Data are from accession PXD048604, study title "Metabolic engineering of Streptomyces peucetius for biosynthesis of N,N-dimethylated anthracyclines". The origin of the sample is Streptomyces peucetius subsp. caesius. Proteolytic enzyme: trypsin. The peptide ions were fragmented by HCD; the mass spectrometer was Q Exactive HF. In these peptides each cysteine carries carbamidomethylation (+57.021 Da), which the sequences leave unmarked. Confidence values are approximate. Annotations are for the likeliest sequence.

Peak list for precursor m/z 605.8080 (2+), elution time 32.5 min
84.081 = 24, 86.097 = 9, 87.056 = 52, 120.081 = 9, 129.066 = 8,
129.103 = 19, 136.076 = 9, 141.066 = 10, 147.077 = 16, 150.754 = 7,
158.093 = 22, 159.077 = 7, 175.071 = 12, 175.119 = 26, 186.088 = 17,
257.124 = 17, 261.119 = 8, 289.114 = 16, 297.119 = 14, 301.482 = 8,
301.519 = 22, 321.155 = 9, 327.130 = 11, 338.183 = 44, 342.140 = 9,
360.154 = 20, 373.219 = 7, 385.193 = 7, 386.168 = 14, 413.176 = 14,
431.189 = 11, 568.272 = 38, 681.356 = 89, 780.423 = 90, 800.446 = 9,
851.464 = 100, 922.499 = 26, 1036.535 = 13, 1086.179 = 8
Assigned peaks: 175.119: y1, 338.183: y2, 568.272: y4, 681.356: y5, 780.423: y6, 851.464: y7, 922.499: y8, 1036.535: y9, 175.071: b2, 289.114: b3, 360.154: b4, 431.189: b5, 158.093: y1-NH3, 321.155: y2-NH3, 342.140: b4-H2O, 413.176: b5-H2O, 147.077: a2, 261.119: a3, 186.088: int(NA), 257.124: int(NAA), 86.097: Imm-L/I, 87.056: Imm-N, 136.076: Imm-Y
Proposed peptides:
  SSNAAVLTEYR | firm, 99%
Calculated mass: 1209.5990 Da
Share of listed intensity explained: 78%
Backbone bonds with an ion: 8 of 10
Species: Streptomyces peucetius